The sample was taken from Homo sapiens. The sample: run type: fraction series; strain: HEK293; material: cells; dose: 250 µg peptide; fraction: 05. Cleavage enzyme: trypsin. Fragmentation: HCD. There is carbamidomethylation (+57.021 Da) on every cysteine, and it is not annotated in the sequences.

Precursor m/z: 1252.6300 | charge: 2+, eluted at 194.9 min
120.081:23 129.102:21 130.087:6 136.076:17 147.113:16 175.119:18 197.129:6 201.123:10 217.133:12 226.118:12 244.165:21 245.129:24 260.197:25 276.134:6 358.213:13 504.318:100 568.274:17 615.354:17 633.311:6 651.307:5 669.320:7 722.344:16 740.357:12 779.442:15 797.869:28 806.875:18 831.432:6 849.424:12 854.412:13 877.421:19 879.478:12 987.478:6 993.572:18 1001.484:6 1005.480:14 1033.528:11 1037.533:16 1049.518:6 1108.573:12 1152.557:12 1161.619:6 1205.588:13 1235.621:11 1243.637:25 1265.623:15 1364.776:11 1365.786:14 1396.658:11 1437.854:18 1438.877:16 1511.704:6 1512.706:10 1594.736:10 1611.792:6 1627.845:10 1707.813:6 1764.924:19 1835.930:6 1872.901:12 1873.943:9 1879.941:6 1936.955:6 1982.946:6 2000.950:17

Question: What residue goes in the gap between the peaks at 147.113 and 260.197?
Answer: The separation is 113.084, consistent with leucine or isoleucine (L/I) at residue mass 113.084.

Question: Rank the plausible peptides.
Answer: ESTIHTAHQFLMDTIFQPFLK, 99%

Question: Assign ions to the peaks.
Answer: 120.08 imm. F; 129.10 y1-H2O; 130.09 y1-NH3; 147.11 y1; 217.13 internal PF-CO; 226.12 internal QP; 245.13 internal PF; 260.20 y2; 276.13 internal QF; 358.21 internal PFL; 504.32 y4; 568.27 b5; 615.35 y5-NH3; 633.31 b11++; 651.31 b6-H2O; 669.32 b6; 722.34 b7-H2O; 740.36 b7; 779.44 y6; 797.87 b14-H2O++; 806.88 b14++; 849.42 a8; 854.41 b15-H2O++; 877.42 b8; 987.48 b9-H2O; 993.57 y8; 1005.48 b9; 1037.53 y17++; 1049.52 b18++; 1152.56 b10; 1243.64 precursor-H2O++; 1265.62 b11; 1396.66 b12; 1511.70 b13; 1512.71 b13 isotope; 1594.74 b14-H2O; 1627.85 y13; 1707.81 b15-H2O; 1764.92 y14; 1835.93 y15; 1872.90 b16; 1982.95 b17-H2O; 2000.95 b17

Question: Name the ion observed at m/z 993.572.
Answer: Identity of m/z 993.572: y8 - the last 8 residues (TIFQPFLK), charge 1+.

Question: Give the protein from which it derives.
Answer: Midasin (MDN1, Q9NU22), residues 5259 to 5279.